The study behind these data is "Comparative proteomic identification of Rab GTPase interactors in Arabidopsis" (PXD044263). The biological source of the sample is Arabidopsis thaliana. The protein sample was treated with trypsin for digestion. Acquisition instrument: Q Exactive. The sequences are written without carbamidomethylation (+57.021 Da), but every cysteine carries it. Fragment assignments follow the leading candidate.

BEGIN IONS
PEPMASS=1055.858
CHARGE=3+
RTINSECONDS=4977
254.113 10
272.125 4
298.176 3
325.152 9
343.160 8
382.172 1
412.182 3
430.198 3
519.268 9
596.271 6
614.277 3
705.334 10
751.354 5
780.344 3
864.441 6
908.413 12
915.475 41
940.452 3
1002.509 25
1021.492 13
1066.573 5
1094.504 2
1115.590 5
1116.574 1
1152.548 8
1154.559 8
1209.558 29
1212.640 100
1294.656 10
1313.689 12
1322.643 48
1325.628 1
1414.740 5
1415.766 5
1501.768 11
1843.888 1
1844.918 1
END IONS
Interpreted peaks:
y11: 1212.640
b12: 1322.643
y8: 915.475
b11: 1209.558
y9: 1002.509
b9: 1021.492
b8: 908.413
y12: 1313.689
y14: 1501.768
a12: 1294.656
PSS-H2O internal: 254.113
y6: 705.334
y4: 519.268
b10: 1152.548
PSSA internal: 343.160
b11-H2O(2+): 596.271
y10: 1115.590
y13: 1414.740
PSS internal: 272.125
IPS internal: 298.176
b7: 780.344
Match: DLETPSHQLMGIPSSASTTPLSPLGEACLR (0.99)
Matched intensity: 86%
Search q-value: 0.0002
Taxon: Arabidopsis thaliana
Measured neutral mass: 3164.552 Da